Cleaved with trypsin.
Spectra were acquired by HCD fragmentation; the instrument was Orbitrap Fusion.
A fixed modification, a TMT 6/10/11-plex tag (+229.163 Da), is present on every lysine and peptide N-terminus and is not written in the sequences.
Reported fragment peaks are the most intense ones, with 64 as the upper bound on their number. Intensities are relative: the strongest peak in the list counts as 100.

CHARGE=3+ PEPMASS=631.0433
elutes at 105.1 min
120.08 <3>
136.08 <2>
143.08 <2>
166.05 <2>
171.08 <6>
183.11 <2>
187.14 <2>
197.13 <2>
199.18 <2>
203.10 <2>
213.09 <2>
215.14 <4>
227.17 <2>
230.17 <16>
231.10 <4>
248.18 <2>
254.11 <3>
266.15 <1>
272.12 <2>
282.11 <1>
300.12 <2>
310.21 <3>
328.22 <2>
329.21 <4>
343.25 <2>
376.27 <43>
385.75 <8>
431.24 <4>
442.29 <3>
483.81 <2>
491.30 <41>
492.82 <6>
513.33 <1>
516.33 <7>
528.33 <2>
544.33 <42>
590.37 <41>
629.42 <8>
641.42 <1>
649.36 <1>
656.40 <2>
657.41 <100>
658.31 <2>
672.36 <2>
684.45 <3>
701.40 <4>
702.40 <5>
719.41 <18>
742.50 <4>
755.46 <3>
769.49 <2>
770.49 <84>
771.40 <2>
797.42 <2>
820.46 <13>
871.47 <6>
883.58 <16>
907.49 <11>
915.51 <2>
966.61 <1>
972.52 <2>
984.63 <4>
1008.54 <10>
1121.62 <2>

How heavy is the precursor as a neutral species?
First m/z − 1.00728, then × 3: 1890.108 Da.

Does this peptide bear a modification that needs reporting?
Nope.

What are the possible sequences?
GSGLLLLTSTEVDK (confidence 99%)

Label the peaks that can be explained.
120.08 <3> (?)
136.08 <2> (?)
143.08 <2> (?)
166.05 <2> (?)
171.08 <6> (?)
183.11 <2> (?)
187.14 <2> (int LT-CO)
197.13 <2> (int LT-H2O)
199.18 <2> (int LL-CO)
203.10 <2> (int TE-CO)
213.09 <2> (int TE-H2O)
215.14 <4> (int LT)
227.17 <2> (int LL)
230.17 <16> (intact tag)
231.10 <4> (int TE)
248.18 <2> (?)
254.11 <3> (?)
266.15 <1> (?)
272.12 <2> (?)
282.11 <1> (?)
300.12 <2> (?)
310.21 <3> (int LLT-H2O)
328.22 <2> (int LLT)
329.21 <4> (?)
343.25 <2> (?)
376.27 <43> (y(1))
385.75 <8> (?)
431.24 <4> (b(3))
442.29 <3> (?)
483.81 <2> (?)
491.30 <41> (y(2))
492.82 <6> (?)
513.33 <1> (?)
516.33 <7> (a(4))
528.33 <2> (?)
544.33 <42> (b(4))
590.37 <41> (y(3))
629.42 <8> (a(5))
641.42 <1> (?)
649.36 <1> (?)
656.40 <2> (?)
657.41 <100> (b(5))
658.31 <2> (?)
672.36 <2> (?)
684.45 <3> (?)
701.40 <4> (y(4)-H2O)
702.40 <5> (?)
719.41 <18> (y(4))
742.50 <4> (a(6))
755.46 <3> (?)
769.49 <2> (?)
770.49 <84> (b(6))
771.40 <2> (?)
797.42 <2> (?)
820.46 <13> (y(5))
871.47 <6> (?)
883.58 <16> (b(7))
907.49 <11> (y(6))
915.51 <2> (?)
966.61 <1> (b(8)-H2O)
972.52 <2> (?)
984.63 <4> (b(8))
1008.54 <10> (y(7))
1121.62 <2> (y(8))

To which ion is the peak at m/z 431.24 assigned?
m/z 431.24 is b(3): the first 3 residues (GSG), charge 1+.

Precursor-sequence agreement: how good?
Theory gives m/z 631.0433; the error is then +0.1 ppm.

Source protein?
Eukaryotic translation initiation factor 2A (eIF2A, Q9VNX8), residues 248 to 261.